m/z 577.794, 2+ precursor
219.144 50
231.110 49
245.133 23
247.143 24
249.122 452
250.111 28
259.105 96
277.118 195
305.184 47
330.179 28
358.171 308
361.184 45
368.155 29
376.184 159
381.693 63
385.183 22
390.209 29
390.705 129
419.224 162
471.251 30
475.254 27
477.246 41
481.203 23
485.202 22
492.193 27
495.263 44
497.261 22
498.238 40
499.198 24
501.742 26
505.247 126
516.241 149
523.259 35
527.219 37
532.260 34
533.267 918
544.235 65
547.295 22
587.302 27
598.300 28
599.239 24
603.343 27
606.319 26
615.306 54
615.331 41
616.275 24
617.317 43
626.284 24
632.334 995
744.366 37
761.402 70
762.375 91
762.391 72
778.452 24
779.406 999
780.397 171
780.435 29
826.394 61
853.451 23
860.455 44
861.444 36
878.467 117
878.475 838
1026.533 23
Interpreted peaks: y3 +GTK 305.18; y4 +N 419.22; y5 +N 533.27; y6 +V 632.33; y7 +F 779.41; y7++ 390.21; y8 +V 878.48; b2 +EF 277.12; b3 +V 376.18; b4 +F 523.26; y5-NH3 516.24; y6-NH3 615.31; y7-H2O 761.40; y7-NH3 762.38; y7-NH3++ 381.69; y8-H2O 860.46; y8-NH3 861.44; b2-H2O 259.11; b3-H2O 358.17; b4-H2O 505.25; a2 249.12; a4 495.26; internal-FV 247.14; internal-VNNG 385.18
First choice: EFVFVNNGTK
Confidence: secure
Alternatives: none close
Mods: none | Monoisotopic mass: 1153.5768 Da | Explained intensity: 78% | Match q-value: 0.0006 | Stretches of unproven order: E1-F2, G8-K10

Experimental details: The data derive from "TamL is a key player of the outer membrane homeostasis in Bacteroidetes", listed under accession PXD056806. The origin of the sample is Flavobacterium johnsoniae. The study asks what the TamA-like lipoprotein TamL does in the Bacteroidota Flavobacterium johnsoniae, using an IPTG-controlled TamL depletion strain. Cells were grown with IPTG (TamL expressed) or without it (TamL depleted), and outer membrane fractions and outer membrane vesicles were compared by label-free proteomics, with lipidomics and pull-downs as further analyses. Outer membrane or OMV proteins digested by FASP with trypsin; nanoLC (C18 Aurora 25 cm, 60 min gradient) on timsTOF Pro with DDA-PASEF. Sample conditions: medium: CYE medium. The enzyme used for digestion was trypsin. MS instrument: timsTOF Pro.